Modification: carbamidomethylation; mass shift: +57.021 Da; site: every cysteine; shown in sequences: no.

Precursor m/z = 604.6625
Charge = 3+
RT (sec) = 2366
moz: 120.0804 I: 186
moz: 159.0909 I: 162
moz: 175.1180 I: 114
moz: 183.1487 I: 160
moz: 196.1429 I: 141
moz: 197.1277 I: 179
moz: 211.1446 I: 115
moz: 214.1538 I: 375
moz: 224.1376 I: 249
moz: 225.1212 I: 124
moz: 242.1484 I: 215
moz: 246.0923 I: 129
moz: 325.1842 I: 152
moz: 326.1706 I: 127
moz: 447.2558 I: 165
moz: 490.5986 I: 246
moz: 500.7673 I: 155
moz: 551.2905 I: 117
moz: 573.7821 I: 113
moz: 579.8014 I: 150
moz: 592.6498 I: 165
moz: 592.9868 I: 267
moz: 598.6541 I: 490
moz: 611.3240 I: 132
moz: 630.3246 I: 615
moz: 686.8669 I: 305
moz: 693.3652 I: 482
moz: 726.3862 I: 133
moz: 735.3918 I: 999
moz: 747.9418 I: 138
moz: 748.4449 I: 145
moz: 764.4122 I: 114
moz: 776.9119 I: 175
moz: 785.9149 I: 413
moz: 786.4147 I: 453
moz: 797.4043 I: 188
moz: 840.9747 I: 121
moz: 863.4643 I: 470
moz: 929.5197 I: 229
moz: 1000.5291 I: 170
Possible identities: {"QLTPLTGTHGIGYQGLR": "99%"}
PTMs: none; Calculated monoisotopic mass: 1810.9690 Da; Mass error: -1.8 ppm; Matched intensity: 73%; Bonds covered: 10 of 16; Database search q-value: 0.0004; From protein: G patch domain-containing protein 1 homolog (gpch-1, Q21827); Protein's organism: Caenorhabditis elegans
What each peak is: 175.1180 -> y1, 183.1487 -> internal-PL-CO, 211.1446 -> internal-PL, 214.1538 -> a2, 224.1376 -> b2-H2O, 225.1212 -> b2-NH3, 242.1484 -> b2, 325.1842 -> b3-H2O, 326.1706 -> b3-NH3, 490.5986 -> y14+++, 500.7673 -> y9++, 551.2905 -> y10++, 579.8014 -> y11++, 598.6541 -> parent-H2O+++, 630.3246 -> y12++, 686.8669 -> y13++, 693.3652 -> y6, 726.3862 -> y14-H2O++, 735.3918 -> y14++, 776.9119 -> y15-H2O++, 785.9149 -> y15++, 786.4147 -> y15++ M+1, 863.4643 -> y8, 1000.5291 -> y9

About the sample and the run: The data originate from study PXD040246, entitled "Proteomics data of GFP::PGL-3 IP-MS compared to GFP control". Organism(s): Caenorhabditis elegans. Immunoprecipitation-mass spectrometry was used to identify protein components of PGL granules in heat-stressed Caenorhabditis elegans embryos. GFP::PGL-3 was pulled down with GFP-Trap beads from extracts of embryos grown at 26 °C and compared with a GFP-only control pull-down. Proteolysis: trypsin. Instrument and fragmentation method: Orbitrap Exploris 480, HCD.